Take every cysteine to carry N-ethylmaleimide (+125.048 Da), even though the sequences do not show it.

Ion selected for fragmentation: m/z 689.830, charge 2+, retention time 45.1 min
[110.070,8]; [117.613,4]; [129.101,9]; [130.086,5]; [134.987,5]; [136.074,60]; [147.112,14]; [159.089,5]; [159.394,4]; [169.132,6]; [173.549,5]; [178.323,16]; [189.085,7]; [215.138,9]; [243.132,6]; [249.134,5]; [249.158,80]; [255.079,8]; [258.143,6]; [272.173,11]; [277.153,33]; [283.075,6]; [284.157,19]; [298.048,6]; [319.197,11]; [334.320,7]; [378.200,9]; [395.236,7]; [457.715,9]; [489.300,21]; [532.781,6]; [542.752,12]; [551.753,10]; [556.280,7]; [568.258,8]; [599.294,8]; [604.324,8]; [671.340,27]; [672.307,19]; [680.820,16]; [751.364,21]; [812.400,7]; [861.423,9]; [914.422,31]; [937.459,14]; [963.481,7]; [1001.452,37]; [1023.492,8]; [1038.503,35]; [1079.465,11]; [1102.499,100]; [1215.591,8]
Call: YLTSYM[Oxidation]DGLTAK
Posterior probability: 0.99
Calculated mass: 1377.6486 Da | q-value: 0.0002 | Observed mass: 1377.645 Da
Labelled peaks:
[110.070,8] <n/a>; [117.613,4] <n/a>; [129.101,9] <y(1)-H2O>; [130.086,5] <y(1)-NH3>; [134.987,5] <n/a>; [136.074,60] <imm(Y)>; [147.112,14] <y(1)>; [159.089,5] <n/a>; [159.394,4] <n/a>; [169.132,6] <n/a>; [173.549,5] <n/a>; [178.323,16] <n/a>; [189.085,7] <int TS>; [215.138,9] <int LT>; [243.132,6] <n/a>; [249.134,5] <n/a>; [249.158,80] <a(2)>; [255.079,8] <n/a>; [258.143,6] <n/a>; [272.173,11] <n/a>; [277.153,33] <b(2)>; [283.075,6] <n/a>; [284.157,19] <n/a>; [298.048,6] <n/a>; [319.197,11] <y(3)>; [334.320,7] <n/a>; [378.200,9] <b(3)>; [395.236,7] <n/a>; [457.715,9] <y(8)^2>; [489.300,21] <y(5)>; [532.781,6] <n/a>; [542.752,12] <y(10)-H2O^2>; [551.753,10] <y(10)^2>; [556.280,7] <n/a>; [568.258,8] <n/a>; [599.294,8] <y(11)-H2O^2>; [604.324,8] <y(6)>; [671.340,27] <n/a>; [672.307,19] <n/a>; [680.820,16] <precursor-H2O^2>; [751.364,21] <y(7)>; [812.400,7] <n/a>; [861.423,9] <n/a>; [914.422,31] <y(8)>; [937.459,14] <y(9)-CH4SO>; [963.481,7] <n/a>; [1001.452,37] <y(9)>; [1023.492,8] <n/a>; [1038.503,35] <y(10)-CH4SO>; [1079.465,11] <n/a>; [1102.499,100] <y(10)>; [1215.591,8] <y(11)>

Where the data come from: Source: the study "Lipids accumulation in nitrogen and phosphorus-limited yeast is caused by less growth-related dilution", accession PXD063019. Organisms in this study: Yarrowia lipolytica and Rhodotorula toruloides. Recorded for this sample: strain: IFO0880; material: cells; method: label-free data-dependent acquisition, Orbitrap Fusion Lumos. The digest was prepared with trypsin. Fragmentation = HCD.